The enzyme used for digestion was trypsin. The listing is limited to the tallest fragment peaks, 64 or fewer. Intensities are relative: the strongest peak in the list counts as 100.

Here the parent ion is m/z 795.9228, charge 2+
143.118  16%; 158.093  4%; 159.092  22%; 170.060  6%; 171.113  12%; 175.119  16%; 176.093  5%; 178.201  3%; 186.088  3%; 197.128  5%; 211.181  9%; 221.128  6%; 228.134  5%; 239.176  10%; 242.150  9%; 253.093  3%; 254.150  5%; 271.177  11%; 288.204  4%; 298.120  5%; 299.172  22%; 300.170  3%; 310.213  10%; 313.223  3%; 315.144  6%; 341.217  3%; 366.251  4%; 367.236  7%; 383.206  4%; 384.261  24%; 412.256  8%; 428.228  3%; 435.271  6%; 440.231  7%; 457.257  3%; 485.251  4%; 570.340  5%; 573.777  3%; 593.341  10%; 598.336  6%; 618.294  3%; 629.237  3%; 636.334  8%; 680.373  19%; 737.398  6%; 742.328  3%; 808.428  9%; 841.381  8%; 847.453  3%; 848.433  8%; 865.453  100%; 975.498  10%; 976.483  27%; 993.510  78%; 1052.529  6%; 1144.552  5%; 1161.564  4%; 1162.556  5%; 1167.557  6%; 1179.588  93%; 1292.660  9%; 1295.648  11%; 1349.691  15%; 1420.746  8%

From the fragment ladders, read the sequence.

The precursor sits at m/z 795.9228 with charge 2+, so the neutral mass is 1589.831 Da.

y ladder from the C-terminus, baseline water + proton = 19.018:
y1 175.119: +156.101 = R
y2 288.204: +113.085 = L/I
y3 435.271: +147.067 = F
y5 593.341: +158.070 = a gap consistent with A + S, or G + T
y6 680.373: +87.032 = S
y7 808.428: +128.055 = Q
y8 865.453: +57.025 = G
y9 993.510: +128.057 = Q
y10 1179.588: +186.078 = W
y12 1349.691: +170.103 = a gap consistent with A + V, or G + L/I
y13 1420.746: +71.055 = A
From the end of the y ladder to the whole peptide (MH+): 170.09 = a gap consistent with A + V, or G + L/I

b series, read from the N-terminus, beginning at a proton (1.007):
b2 171.113: +170.106 = a gap consistent with A + V, or G + L/I
b3 242.150: +71.037 = A
b4 299.172: +57.022 = G
b5 412.256: +113.084 = L/I
b6 598.336: +186.080 = W

Combined: (170.106 Da)AGLWQGQS(158.070 Da)FLR. These steps give only the mass of each gap. Any L could be I.

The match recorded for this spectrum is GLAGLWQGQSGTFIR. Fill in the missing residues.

170.106: GL, 170.106 by calculation
158.070: GT, 158.069 by calculation
Its calculated mass is 1589.831 Da, and the precursor gives 1589.831.

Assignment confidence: almost certain, 99%
Ions assigned: 143.118: a2, 158.093: y1-NH3, 159.092: immonium W, 171.113: b2, 175.119: y1, 186.088: internal QG, 242.150: b3, 271.177: y2-NH3, 288.204: y2, 299.172: b4, 300.170: internal LW, 315.144: internal WQ, 384.261: a5, 412.256: b5, 428.228: internal LWQ, 435.271: y3, 485.251: internal GLWQ, 570.340: a6, 593.341: y5, 598.336: b6, 680.373: y6, 808.428: y7, 848.433: y8-NH3, 865.453: y8, 975.498: y9-H2O, 976.483: y9-NH3, 993.510: y9, 1162.556: y10-NH3, 1179.588: y10, 1349.691: y12, 1420.746: y13